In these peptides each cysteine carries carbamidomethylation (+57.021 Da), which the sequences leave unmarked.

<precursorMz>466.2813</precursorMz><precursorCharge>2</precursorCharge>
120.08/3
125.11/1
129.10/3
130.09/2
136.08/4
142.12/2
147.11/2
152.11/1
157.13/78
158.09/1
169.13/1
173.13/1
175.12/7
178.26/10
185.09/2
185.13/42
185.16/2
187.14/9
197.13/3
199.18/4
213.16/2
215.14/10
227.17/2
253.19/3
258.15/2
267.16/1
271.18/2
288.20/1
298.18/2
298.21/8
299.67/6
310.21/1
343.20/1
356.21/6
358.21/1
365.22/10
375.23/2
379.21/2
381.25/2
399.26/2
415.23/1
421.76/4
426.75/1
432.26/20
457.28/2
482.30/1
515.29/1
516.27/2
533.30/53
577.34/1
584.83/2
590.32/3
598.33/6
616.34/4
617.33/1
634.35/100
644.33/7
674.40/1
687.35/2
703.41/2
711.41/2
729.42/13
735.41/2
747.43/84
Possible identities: {"ALLTTGSLR": "99%"}
Modifications: none
Molecular formula: C40H74N12O13
Mass error: -1.9 ppm
Cleavages seen: 7 of 8
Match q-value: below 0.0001
Protein: Synaptojanin-1 (SYNJ1, A0A096NBU6)
Location: 534-542
Observed mass: 930.548 Da
Identified fragments:
| m/z | ion |
|---|---|
| 175.12 | y1 +R |
| 288.20 | y2 +L |
| 375.23 | y3 +S |
| 432.26 | y4 +G |
| 533.30 | y5 +T |
| 267.16 | y5++ |
| 634.35 | y6 +T |
| 747.43 | y7 +L |
| 185.13 | b2 +AL |
| 298.21 | b3 +L |
| 399.26 | b4 +T |
| 158.09 | y1-NH3 |
| 271.18 | y2-NH3 |
| 358.21 | y3-NH3 |
| 415.23 | y4-NH3 |
| 515.29 | y5-H2O |
| 516.27 | y5-NH3 |
| 258.15 | y5-H2O++ |
| 616.34 | y6-H2O |
| 617.33 | y6-NH3 |
| 729.42 | y7-H2O |
| 365.22 | y7-H2O++ |
| 421.76 | y8-H2O++ |
| 381.25 | b4-H2O |
| 482.30 | b5-H2O |
| 157.13 | a2 |
| 457.28 | p-H2O++ |
| 187.14 | LT-CO internal |
| 197.13 | LT-H2O internal |
| 199.18 | LL-CO internal |
| 215.14 | LT internal |
| 227.17 | LL internal |

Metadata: Conditions of this sample: organism: Papio (baboon). Digested with trypsin. Precursors were fragmented using HCD; instrument: Orbitrap Fusion Lumos.